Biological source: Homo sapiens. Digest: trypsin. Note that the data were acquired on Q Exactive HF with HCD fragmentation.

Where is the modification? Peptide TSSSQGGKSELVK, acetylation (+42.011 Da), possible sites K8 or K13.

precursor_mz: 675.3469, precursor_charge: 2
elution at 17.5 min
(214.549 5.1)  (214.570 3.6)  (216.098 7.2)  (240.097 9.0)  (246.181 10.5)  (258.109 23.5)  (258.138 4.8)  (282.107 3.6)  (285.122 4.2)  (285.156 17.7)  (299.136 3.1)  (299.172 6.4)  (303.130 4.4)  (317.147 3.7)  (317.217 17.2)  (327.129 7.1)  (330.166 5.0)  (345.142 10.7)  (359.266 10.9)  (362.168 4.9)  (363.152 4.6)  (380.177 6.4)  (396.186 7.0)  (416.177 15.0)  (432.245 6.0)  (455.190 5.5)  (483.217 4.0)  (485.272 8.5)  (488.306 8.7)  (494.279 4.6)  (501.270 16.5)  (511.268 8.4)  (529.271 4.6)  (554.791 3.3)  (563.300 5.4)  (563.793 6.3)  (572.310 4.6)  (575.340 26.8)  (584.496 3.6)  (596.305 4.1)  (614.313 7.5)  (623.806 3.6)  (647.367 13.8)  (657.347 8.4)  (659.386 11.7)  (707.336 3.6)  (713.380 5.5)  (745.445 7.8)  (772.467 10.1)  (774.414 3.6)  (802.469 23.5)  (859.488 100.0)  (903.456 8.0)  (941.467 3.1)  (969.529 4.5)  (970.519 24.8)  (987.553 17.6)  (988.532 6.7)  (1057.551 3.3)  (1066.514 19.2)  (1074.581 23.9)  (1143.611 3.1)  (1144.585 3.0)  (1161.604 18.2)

The fragment evidence, y2 at 246.181, y3 at 359.266 and y5 at 575.340, agrees with K8 but not with K13. K8 bears the modification, and the peptide is TSSSQGGK(ac)SELVK.

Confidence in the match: very strong
Fragment annotation:
859.488 → y8
575.340 → y5
970.519 → y9-17
1074.581 → y10
258.109 → b3-18
802.469 → y7
1161.604 → y11
285.156 → internal GGK(ac)
987.553 → y9
359.266 → y3
345.142 → b4-18
246.181 → y2
488.306 → y4
485.272 → y9-18^2+
745.445 → y6
216.098 → internal SQ
330.166 → internal SEL
363.152 → b4
494.279 → y9^2+
572.310 → y11-18^2+
969.529 → y9-18
303.130 → internal SSQ
285.122 → internal SSQ-18
1057.551 → y10-17
1143.611 → y11-18
1144.585 → y11-17